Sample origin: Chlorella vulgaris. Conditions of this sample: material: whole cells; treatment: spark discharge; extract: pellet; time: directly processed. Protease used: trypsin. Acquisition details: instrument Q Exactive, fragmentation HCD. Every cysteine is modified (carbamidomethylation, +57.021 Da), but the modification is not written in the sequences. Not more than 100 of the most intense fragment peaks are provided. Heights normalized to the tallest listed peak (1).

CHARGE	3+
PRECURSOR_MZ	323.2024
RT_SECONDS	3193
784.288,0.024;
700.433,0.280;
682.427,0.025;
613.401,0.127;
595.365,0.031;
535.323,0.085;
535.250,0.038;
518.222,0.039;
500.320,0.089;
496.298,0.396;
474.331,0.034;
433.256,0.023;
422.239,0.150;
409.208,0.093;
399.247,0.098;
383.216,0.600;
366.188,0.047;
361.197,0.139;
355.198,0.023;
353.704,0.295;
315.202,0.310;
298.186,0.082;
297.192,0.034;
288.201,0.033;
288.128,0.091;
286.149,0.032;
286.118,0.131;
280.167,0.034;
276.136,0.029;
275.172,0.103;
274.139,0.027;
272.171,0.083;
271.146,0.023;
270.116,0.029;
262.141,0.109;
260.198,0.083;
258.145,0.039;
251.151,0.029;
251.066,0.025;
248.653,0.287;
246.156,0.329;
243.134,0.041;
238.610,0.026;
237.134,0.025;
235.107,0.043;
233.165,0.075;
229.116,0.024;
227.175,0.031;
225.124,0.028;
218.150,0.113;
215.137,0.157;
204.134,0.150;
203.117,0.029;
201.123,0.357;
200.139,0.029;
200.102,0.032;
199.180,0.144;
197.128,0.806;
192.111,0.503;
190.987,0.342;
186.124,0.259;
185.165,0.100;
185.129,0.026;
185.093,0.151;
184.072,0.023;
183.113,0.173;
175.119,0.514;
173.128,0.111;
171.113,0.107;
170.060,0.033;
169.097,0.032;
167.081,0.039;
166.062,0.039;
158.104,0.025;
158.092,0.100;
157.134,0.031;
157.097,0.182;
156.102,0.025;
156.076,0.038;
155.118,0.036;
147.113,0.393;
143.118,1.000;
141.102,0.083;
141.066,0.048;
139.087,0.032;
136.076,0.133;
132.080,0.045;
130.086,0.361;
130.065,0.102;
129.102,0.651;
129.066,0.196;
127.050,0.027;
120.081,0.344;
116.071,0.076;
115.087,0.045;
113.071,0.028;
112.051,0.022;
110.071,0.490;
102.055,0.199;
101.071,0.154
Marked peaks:
* 129.102 = y1-H2O
* 130.086 = y1-NH3
* 143.118 = a2
* 147.113 = y1
* 158.104 = y3++
* 171.113 = b2
* 200.139 = y2-H2O
* 201.123 = y2-NH3
* 218.150 = y2
* 258.145 = internal-SLG
* 297.192 = y3-H2O
* 315.202 = y3
* 355.198 = b4
* 399.247 = y8++
* 500.320 = y5
* 613.401 = y6
* 682.427 = y7-H2O
* 700.433 = y7
First choice: GLPSLGKPAK, probability 0.99
Mass error: -0.9 ppm; Bond coverage: 7 of 9; Observed mass: 966.585 Da; Order not fixed by the main ion series: G1-L2, G6-K7